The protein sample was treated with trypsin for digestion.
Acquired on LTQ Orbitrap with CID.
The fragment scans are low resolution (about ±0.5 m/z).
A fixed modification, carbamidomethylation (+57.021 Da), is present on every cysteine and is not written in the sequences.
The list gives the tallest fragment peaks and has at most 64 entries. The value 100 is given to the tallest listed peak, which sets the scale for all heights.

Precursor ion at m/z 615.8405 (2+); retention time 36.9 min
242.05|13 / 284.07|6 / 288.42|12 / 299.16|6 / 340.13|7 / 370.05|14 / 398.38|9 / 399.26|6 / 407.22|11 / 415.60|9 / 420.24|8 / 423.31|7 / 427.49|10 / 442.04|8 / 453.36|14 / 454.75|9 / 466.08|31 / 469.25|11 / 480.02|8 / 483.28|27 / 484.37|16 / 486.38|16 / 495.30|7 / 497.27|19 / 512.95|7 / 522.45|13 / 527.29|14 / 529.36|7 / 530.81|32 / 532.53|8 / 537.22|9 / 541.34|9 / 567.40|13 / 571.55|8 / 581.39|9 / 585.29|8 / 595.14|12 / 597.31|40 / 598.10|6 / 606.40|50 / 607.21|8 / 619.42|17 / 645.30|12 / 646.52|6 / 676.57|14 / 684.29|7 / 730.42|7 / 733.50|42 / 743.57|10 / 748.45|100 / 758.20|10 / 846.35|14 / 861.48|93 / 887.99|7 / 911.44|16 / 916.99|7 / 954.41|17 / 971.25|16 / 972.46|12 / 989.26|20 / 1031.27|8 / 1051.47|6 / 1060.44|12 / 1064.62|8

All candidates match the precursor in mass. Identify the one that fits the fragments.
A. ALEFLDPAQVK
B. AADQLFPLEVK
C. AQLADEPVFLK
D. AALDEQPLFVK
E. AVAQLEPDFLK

AVAQLEPDFLK, listed as E.

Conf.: 0.99
Ion assignments:
| m/z | ion |
|---|---|
| 748.45 | y6 |
| 861.48 | y7 |
| 606.40 | parent-18(2+) |
| 530.81 | y9(2+) |
| 483.28 | b5 |
| 954.41 | b9-17 |
| 619.42 | y5 |
| 370.05 | b4 |
| 522.45 | y4 |
| 242.05 | b3 |
| 1060.44 | y9 |
| 407.22 | y3 |
| 730.42 | y6-18 |
| 495.30 | y8(2+) |